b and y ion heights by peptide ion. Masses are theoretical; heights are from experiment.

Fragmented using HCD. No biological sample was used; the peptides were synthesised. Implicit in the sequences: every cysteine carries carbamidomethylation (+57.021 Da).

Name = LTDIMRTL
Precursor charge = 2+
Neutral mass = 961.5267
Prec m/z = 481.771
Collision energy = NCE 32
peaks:
132.102, 12 y1 / 215.139, 17 b2 / 330.166, 9 b3 / 389.251, 7 y3
425.229, 2 y7++ / 520.291, 30 y4 / 633.375, 37 y5 / 730.392, 4 b6
748.402, 100 y6 / 831.439, 7 b7 / 849.450, 52 y7

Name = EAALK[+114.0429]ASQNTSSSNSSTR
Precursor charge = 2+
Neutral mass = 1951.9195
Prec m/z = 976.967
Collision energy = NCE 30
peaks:
175.119, 7 y1 / 272.124, 25 b3 / 276.167, 5 y2 / 363.199, 7 y3
385.208, 13 b4 / 450.231, 9 y4 / 627.346, 23 b5 / 651.306, 12 y6
698.383, 17 b6 / 738.338, 18 y7 / 784.867, 31 y14++ / 825.370, 27 y8
841.409, 27 y15++ / 876.927, 20 y16++ / 913.474, 7 b8 / 926.417, 28 y9
1027.517, 9 b9 / 1040.460, 42 y10 / 1168.519, 24 y11 / 1255.551, 87 y12
1326.588, 100 y13 / 1568.726, 13 y14

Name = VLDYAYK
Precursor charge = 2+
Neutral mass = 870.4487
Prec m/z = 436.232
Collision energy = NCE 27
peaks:
147.113, 6 y1 / 213.160, 17 b2 / 310.176, 18 y2 / 328.187, 3 b3
381.213, 10 y3 / 386.697, 1 y6++ / 544.277, 20 y4 / 659.304, 100 y5
772.388, 62 y6

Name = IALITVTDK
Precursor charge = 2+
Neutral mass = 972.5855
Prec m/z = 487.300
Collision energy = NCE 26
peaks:
147.113, 1 y1 / 185.128, 66 b2 / 262.140, 3 y2 / 298.213, 25 b3
363.187, 9 y3 / 395.239, 9 y7++ / 411.297, 3 b4 / 462.256, 7 y4
563.304, 54 y5 / 676.388, 50 y6 / 789.472, 100 y7 / 860.509, 49 y8

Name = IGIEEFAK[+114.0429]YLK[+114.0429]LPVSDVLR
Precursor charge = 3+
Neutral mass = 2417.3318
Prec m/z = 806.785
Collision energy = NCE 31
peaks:
171.113, 5 b2 / 175.119, 2 y1 / 284.197, 3 b3 / 387.271, 3 y3
393.229, 11 y7++ / 413.239, 4 b4 / 449.771, 2 y8++ / 502.298, 2 y4
542.282, 2 b5 / 570.840, 3 y9++ / 589.330, 10 y5 / 627.382, 3 y10++
688.399, 5 y6 / 689.350, 3 b6 / 708.914, 2 y11++ / 760.388, 3 b7
760.909, 8 b11++ / 785.452, 100 y7 / 817.451, 6 b12++ / 829.983, 5 y12++
865.502, 5 y13++ / 898.536, 24 y8 / 939.036, 6 y14++ / 1002.525, 5 b8
1003.557, 7 y15++ / 1068.078, 7 y16++ / 1140.674, 9 y9 / 1153.131, 4 y18++
1165.589, 5 b9 / 1253.758, 3 y10 / 1278.673, 4 b10 / 1416.821, 3 y11
1520.811, 2 b11 / 1633.895, 1 b12

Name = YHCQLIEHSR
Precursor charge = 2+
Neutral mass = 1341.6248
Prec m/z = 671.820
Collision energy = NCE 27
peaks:
175.119, 4 y1 / 262.151, 6 y2 / 301.130, 80 b2 / 399.210, 13 y3
461.160, 18 b3 / 521.759, 12 y8++ / 528.253, 18 y4 / 589.219, 7 b4
590.288, 60 y9++ / 641.337, 19 y5 / 702.303, 9 b5 / 754.421, 15 y6
815.387, 8 b6 / 882.479, 24 y7 / 944.429, 5 b7 / 1042.510, 100 y8
1081.488, 3 b8 / 1168.520, 1 b9

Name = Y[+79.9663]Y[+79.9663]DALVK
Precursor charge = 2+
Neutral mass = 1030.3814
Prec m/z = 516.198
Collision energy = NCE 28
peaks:
147.113, 100 y1 / 246.181, 57 y2 / 359.265, 19 y3 / 430.302, 17 y4
487.067, 24 b2 / 545.329, 53 y5 / 602.094, 71 b3 / 673.131, 63 b4
786.215, 16 b5 / 788.359, 38 y6

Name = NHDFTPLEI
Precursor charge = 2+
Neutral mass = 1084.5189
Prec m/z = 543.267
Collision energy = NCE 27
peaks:
132.102, 44 y1 / 252.109, 14 b2 / 261.145, 16 y2 / 308.130, 3 b5++
356.656, 34 b6++ / 367.136, 10 b3 / 374.229, 2 y3 / 413.198, 4 b7++
471.281, 17 y4 / 477.719, 7 b8++ / 514.204, 19 b4 / 615.252, 100 b5
712.305, 4 b6 / 825.389, 65 b7 / 954.432, 47 b8

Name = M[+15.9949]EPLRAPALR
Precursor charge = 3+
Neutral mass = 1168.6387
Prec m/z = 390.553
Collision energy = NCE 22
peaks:
228.650, 2 y4++ / 277.085, 6 b2 / 342.219, 2 y6++ / 398.761, 5 y7++
447.288, 100 y8++ / 456.293, 4 y4 / 511.809, 10 y9++